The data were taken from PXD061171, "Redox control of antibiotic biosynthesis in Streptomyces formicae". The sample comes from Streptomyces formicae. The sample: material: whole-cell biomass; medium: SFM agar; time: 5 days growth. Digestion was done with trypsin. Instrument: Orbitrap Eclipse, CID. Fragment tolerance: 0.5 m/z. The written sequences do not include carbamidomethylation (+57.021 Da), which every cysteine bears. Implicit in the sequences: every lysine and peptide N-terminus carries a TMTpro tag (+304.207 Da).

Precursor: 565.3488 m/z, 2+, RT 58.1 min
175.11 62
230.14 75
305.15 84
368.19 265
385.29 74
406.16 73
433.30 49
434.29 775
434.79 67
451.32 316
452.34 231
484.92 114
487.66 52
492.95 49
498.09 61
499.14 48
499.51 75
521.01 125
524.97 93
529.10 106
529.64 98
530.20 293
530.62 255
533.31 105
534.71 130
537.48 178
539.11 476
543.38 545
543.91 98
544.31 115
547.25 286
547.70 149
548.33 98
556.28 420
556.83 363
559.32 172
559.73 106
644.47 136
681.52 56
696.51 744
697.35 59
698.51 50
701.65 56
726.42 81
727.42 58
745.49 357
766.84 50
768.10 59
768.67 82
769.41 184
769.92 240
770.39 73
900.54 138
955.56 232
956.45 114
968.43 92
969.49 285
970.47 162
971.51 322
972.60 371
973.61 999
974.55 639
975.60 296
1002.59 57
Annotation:
175.11: y1 +R
385.29: y3 +PL
696.51: y6 +PIT
434.29: b1 +E
644.47: b3 +PI
745.49: b4 +T
955.56: b6 +PL
368.19: y3-17
406.16: a1
556.28: parent-18^2
697.35: y6 M+1
956.45: b6 M+1
First choice: EPITPLR [80%]
Neutral mass: 1128.683 Da